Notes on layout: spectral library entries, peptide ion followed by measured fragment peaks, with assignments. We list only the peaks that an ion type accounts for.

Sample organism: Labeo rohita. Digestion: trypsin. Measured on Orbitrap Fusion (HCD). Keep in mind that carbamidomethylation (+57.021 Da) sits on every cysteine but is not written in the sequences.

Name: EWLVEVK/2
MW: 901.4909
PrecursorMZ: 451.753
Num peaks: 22
102.054 8 a1
129.101 45 y1-H2O
130.085 24 y1-NH3
147.112 61 y1
159.091 18 imm(W)
228.169 7 y2-H2O
246.179 93 y2
288.132 36 a2
294.189 7 y5++
298.117 38 b2-H2O
316.127 7 b2
328.185 5 int(VEV)
342.200 46 int(LVE)
357.211 84 y3-H2O
375.221 56 y3
378.716 7 y6-NH3++
401.218 5 a3
411.200 26 b3-H2O
441.269 6 int(LVEV)
474.288 95 y4
587.370 100 y5
773.446 5 y6
Estimated confidence: 99%

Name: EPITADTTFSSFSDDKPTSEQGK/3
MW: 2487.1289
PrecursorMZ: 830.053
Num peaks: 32
101.070 21 imm(Q)
102.054 21 a1
120.080 100 imm(F)
129.101 46 y1-H2O
130.085 18 y1-NH3
147.112 43 y1
199.106 41 a2
204.132 19 y2
209.091 64 b2-H2O
227.101 40 b2
288.117 34 int(TAD)
423.221 55 b4-H2O
609.288 22 b6-H2O
713.326 19 y13++
746.363 93 y7
756.836 33 y14++
821.374 18 y15-H2O++
821.873 24 y15-H2O++ isotope
874.456 40 y8
880.890 38 y16++
931.416 53 y17++
980.421 29 y18-NH3++
988.931 64 y18++
1024.446 59 y19++
1074.974 64 y20++
1086.505 24 y10-H2O
1087.512 31 y10-H2O isotope
1191.539 43 y11
1425.636 29 y13
1426.637 31 y13 isotope
1512.667 25 y14
1513.669 36 y14 isotope
Estimated confidence: 99%